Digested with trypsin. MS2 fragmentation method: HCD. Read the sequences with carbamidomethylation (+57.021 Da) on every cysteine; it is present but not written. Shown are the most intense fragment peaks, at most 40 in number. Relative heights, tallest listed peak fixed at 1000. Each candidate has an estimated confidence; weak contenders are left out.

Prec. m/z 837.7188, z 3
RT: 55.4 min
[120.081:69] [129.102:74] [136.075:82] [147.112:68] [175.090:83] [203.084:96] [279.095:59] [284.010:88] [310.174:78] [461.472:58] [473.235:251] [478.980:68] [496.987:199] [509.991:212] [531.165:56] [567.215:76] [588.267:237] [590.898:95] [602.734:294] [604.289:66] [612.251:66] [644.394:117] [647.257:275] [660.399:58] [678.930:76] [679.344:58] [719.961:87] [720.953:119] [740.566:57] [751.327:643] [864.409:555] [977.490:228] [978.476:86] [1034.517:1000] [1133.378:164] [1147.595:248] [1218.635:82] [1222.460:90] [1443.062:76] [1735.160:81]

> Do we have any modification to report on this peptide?
Nope.

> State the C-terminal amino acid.
Lysine, K.

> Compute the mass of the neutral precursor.
Result 2510.135 Da; calc: (m/z − 1.00728) × 3.

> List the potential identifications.
AMMSINGDEDSAAALGLLYDYYK (very high, 99%)

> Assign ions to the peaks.
147.112 [y1 +K], 310.174 [y2 +Y], 473.235 [y3 +Y], 588.267 [y4 +D], 751.327 [y5 +Y], 864.409 [y6 +L], 977.490 [y7 +L], 1034.517 [y8 +G], 1147.595 [y9 +L], 1218.635 [y10 +A], 203.084 [b2 +AM], 1222.460 [b12], 129.102 [y1-H2O], 175.090 [a2], 279.095 [internal YD], 136.075 [imm. Y]

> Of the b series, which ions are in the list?
b2 and b12.